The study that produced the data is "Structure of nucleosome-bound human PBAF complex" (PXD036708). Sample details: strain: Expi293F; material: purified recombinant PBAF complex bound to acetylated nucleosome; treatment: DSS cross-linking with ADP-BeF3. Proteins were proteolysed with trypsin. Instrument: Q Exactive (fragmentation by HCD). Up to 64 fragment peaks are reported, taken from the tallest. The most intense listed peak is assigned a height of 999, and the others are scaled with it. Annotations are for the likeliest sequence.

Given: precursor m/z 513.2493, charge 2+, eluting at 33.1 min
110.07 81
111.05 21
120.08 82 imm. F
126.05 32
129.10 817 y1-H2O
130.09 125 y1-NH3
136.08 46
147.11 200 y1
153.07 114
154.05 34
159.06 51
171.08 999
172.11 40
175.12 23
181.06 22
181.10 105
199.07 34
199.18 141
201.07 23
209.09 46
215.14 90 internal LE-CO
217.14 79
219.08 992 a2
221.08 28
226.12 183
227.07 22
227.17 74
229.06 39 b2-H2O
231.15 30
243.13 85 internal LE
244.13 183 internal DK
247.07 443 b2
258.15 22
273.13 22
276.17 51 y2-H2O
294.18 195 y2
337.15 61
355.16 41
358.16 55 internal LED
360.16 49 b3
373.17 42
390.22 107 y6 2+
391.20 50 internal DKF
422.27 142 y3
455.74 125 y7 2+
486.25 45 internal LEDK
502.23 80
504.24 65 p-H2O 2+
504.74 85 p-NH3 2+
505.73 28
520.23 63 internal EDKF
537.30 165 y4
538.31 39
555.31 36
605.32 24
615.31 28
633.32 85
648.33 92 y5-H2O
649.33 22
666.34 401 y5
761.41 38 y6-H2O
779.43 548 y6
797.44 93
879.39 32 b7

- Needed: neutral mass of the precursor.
  The m/z less the proton mass (1.00728), all multiplied by 2, is 1024.484 Da.

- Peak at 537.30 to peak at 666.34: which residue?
  The distance between the peaks is 129.04, which fits the residue mass of glutamate (E), 129.04.

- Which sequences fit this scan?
  DMLEDKFK (prob. 0.99)

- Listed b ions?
  b2, b3 and b7.

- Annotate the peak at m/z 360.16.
  m/z: 360.16 | Ion: b3 | Description: the first 3 residues (DML), charge 1+